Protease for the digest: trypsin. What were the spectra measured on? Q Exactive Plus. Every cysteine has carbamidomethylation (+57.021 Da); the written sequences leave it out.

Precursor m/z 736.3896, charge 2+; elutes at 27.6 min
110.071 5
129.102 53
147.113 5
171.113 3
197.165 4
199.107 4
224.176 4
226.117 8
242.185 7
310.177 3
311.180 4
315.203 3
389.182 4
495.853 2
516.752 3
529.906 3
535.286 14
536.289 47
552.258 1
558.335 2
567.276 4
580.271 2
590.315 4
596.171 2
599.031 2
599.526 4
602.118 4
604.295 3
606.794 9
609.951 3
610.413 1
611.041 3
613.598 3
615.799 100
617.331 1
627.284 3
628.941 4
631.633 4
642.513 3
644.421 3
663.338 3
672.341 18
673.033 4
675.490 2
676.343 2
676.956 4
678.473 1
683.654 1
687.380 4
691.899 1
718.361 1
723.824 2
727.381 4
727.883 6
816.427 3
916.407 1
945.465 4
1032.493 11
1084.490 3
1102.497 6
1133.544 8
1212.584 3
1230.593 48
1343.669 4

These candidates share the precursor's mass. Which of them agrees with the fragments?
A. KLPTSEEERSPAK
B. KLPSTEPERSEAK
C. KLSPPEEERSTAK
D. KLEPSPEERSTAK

A fits best.

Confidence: 99%
Assigned peaks:
- y1-18, 129.102
- y1, 147.113
- internal PT-28, 171.113
- internal PT, 199.107
- b2-18, 224.176
- b2, 242.185
- y3, 315.203
- y9^2+, 516.752
- y5, 558.335
- y10^2+, 567.276
- y11-18^2+, 606.794
- y11^2+, 615.799
- b12^2+, 663.338
- y12^2+, 672.341
- y6, 687.380
- prec-18^2+, 727.381
- prec-17^2+, 727.883
- y7, 816.427
- y8, 945.465
- y9, 1032.493
- y10, 1133.544
- y11-18, 1212.584
- y11, 1230.593
- y12, 1343.669